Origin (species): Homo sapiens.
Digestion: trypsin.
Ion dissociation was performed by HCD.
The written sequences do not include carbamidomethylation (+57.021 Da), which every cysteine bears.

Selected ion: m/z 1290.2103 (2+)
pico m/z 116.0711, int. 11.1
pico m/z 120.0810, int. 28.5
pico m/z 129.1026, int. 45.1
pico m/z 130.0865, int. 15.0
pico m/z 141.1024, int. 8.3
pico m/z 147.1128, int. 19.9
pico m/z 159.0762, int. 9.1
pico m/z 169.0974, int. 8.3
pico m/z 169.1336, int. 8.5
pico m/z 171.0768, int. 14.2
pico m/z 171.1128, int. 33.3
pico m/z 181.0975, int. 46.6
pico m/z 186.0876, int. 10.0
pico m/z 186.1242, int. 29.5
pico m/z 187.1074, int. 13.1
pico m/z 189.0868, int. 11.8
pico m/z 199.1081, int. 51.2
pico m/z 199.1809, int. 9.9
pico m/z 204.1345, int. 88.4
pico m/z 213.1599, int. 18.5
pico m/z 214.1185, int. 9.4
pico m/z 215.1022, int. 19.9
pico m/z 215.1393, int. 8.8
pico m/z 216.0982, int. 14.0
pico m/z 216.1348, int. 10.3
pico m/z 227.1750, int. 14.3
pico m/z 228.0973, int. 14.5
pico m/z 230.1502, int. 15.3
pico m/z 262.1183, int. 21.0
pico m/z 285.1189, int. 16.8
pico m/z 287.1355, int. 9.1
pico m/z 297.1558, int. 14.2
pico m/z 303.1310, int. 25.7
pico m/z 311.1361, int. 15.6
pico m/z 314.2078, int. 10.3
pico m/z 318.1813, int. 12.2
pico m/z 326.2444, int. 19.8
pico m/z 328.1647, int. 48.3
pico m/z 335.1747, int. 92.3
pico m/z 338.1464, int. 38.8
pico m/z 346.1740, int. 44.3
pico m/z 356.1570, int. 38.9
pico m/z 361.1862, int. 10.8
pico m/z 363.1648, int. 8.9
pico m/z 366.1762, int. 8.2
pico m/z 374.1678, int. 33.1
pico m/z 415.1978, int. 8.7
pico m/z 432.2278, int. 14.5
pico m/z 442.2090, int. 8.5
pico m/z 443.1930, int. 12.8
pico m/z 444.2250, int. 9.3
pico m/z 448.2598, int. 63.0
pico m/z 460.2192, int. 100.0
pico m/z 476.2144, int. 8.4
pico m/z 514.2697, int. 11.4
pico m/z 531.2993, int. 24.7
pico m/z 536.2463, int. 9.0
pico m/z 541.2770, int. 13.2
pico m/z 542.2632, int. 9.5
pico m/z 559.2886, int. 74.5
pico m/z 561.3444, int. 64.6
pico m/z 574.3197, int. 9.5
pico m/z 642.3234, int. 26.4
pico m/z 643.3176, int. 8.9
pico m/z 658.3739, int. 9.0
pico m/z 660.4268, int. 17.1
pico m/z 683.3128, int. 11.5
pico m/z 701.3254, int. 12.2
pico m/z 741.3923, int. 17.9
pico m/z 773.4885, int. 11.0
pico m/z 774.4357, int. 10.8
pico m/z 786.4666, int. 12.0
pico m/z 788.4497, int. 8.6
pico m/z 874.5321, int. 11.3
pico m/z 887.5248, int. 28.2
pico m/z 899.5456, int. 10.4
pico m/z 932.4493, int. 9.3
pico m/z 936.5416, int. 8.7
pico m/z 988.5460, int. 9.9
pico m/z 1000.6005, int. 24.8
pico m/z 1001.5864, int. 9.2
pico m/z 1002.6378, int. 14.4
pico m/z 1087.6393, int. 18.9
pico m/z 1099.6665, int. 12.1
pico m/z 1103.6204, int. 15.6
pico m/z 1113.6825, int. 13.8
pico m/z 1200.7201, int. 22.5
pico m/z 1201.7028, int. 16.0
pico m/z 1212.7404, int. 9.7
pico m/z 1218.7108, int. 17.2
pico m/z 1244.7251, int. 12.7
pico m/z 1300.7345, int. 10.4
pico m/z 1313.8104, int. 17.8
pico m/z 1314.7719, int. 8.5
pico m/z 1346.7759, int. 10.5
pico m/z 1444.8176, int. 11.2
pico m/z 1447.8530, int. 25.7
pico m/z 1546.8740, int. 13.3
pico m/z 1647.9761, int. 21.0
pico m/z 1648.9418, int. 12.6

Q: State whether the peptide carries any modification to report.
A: No, nothing to report.

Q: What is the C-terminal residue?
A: K, lysine.

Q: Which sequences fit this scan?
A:
#1 STGGAPTFNVTVTKTDKTLVLLMGK, near certain, 99%

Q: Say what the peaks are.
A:
int PTFN: 460.22
y3: 335.17
y2: 204.13
int PTFNV: 559.29
y5: 561.34
y4: 448.26
y1-H2O: 129.10
a5: 346.17
b5-H2O: 356.16
b5: 374.17
y2-H2O: 186.12
F immonium: 120.08
y13: 1447.85
b4: 303.13
y15: 1647.98
y1: 147.11
int LVL: 326.24
y11: 1218.71
b4-H2O: 285.12
y11-NH3: 1201.70
y20^2: 1103.62
y1-NH3: 130.09
b3-H2O: 228.10
y9: 1002.64
b2-H2O: 171.08
int TGG: 216.10
y2-NH3: 187.11
b8-H2O: 701.33
y10-H2O: 1099.67
b2: 189.09
y8: 874.53
y7: 773.49
int FNV: 361.19
int TLV: 314.21
int GGA: 186.09
b10: 932.45
int TGGA: 287.14
int TFN: 363.16

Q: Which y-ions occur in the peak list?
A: y1, y2, y3, y4, y5, y7, y8, y9, y11, y13, y15 and y20.

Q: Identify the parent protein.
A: Profilin-1 (PFN1, P07737), residues 92 to 116.

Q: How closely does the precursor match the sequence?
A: Error in ppm: +0.8 (calculated m/z 1290.2093).

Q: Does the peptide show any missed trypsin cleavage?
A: Yes: after K14 and K17 (2 in all).